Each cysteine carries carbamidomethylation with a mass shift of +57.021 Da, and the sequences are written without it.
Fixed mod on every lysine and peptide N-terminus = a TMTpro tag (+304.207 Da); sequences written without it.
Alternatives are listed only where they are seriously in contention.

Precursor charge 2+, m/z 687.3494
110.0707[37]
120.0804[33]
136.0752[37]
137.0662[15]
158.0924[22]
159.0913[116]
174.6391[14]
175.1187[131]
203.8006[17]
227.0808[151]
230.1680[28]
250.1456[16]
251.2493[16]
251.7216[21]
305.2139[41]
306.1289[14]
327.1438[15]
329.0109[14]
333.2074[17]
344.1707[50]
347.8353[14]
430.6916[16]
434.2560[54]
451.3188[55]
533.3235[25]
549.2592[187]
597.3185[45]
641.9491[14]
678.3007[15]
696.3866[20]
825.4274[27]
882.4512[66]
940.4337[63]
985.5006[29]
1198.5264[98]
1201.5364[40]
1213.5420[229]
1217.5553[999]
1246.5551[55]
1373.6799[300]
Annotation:
y1 +R 175.1187
y4 +GMW 549.2592
y5 +E 678.3007
y7 +YV 940.4337
b1 +E 434.2560
b2 +Y 597.3185
b3 +V 696.3866
b4 +E 825.4274
b5 +G 882.4512
y1-NH3 158.0924
y2-NH3 344.1707
parent 1373.6799
Y immonium 136.0752
W immonium 159.0913
intact tag 305.2139
Call: EYVEGMWR
Certainty: fairly confident, 90%
Other possibilities: none found
Modifications: only the fixed ones
Molecular formula: C56[13C]7H93N13[15N]2O17S
Precursor mass error: +5.3 ppm
Bond coverage: 6 of 7
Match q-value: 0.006
Measured neutral mass: 1372.684 Da
Order taken from the database: M6-W7

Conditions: The proteins underwent trypsin digestion. Spectra were acquired on Orbitrap Exploris 480. These are deconvoluted peaks, so an ion of higher charge, the precursor included, can appear at its 1+ m/z.